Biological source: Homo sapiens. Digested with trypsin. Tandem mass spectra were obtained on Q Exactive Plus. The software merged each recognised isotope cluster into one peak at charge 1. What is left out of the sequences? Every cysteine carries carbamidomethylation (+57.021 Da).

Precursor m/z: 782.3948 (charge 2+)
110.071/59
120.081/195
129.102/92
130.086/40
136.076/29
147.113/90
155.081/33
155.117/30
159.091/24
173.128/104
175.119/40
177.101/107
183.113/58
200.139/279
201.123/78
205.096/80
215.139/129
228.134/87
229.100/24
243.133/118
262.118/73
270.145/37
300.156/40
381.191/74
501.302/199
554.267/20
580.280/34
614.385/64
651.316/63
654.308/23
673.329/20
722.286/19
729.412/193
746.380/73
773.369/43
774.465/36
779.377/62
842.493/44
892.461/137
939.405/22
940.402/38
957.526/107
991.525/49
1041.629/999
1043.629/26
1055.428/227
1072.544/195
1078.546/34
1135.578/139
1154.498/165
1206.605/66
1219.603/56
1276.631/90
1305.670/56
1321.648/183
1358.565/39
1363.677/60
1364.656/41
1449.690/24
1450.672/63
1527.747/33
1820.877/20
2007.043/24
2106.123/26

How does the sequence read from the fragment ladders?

The precursor has m/z 782.3948 and charge 2+, which gives a neutral mass of 1562.775 Da.

From a start of water plus a proton (19.018), the y ions read from the C-terminal end:
y1 147.113: +128.095 = K
y ion 501.302: +354.189 = an unassigned stretch
y ion 614.385: +113.083 = L/I
y ion 729.412: +115.027 = D
y ion 842.493: +113.081 = L/I
y ion 957.526: +115.033 = D
y ion 1072.544: +115.018 = D
y ion 1219.603: +147.059 = F
y ion 1276.631: +57.028 = G
y ion 1363.677: +87.046 = S
Step from the last y ion to MH+: 200.11 = maybe L/I + S, or T + V; order not shown

For the b series, read from the N-terminus and start from a proton (1.007):
b2 201.123: +200.116 = maybe L/I + S, or T + V; order not shown
b ion 722.286: +521.163 = an unassigned stretch

That gives [200.116 Da]SGFDDLDL[354.189 Da]K; these steps do not settle the rest. L stands for leucine or isoleucine, which have the same mass.

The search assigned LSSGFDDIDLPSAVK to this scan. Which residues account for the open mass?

200.116 Da is LS, whose residues add up to 200.116.
354.189 Da is PSAV, whose residues add up to 354.190.
Whole peptide: calculated 1562.783 Da, measured 1562.775.

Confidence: secure, 99%
Marked peaks: y(1)+ +K (147.113), y(5)+ (501.302), y(6)+ +L (614.385), y(7)+ +D (729.412), y(8)+ +I (842.493), y(9)+ +D (957.526), y(10)+ +D (1072.544), y(11)+ +F (1219.603), y(12)+ +G (1276.631), y(13)+ +S (1363.677), b(2)+ +LS (201.123), b(7)+ (722.286), y(1)-H2O+ (129.102), y(1)-NH3+ (130.086), y(13)-H2O++ (673.329), b(2)-H2O+ (183.113), b(3)-H2O+ (270.145), a(2)+ (173.128), imm. F (120.081)